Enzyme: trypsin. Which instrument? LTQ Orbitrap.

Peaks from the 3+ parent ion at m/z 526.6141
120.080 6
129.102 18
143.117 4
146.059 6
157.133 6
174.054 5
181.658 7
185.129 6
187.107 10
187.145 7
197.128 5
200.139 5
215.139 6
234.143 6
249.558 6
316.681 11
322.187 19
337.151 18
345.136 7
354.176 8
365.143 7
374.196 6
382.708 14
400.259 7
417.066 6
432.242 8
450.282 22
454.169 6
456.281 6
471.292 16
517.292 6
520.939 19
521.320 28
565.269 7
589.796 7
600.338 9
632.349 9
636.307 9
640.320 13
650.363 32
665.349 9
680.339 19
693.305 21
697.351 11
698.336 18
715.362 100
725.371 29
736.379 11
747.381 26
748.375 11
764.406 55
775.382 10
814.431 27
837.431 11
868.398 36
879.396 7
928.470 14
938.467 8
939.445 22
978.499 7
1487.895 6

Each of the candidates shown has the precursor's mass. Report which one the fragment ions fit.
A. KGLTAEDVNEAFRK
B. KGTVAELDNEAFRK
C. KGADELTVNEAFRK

A (KGLTAEDVNEAFRK).

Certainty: 99%
Explained peaks:
120.080  imm(F)
129.102  y1-H2O
187.145  int(LT-CO)
197.128  int(LT-H2O)
215.139  int(LT)
316.681  y5-H2O^2
374.196  y6-NH3^2
382.708  y6^2
400.259  b4
432.242  y7^2
450.282  y3
471.292  b5
520.939  p-NH3^3
521.320  y4
589.796  y10^2
600.338  b6
632.349  y5-H2O
640.320  y11^2
650.363  y5
697.351  b7-H2O
698.336  b7-NH3
715.362  b7
725.371  y13^2
747.381  y6-NH3
764.406  y6
814.431  b8
928.470  b9
978.499  y8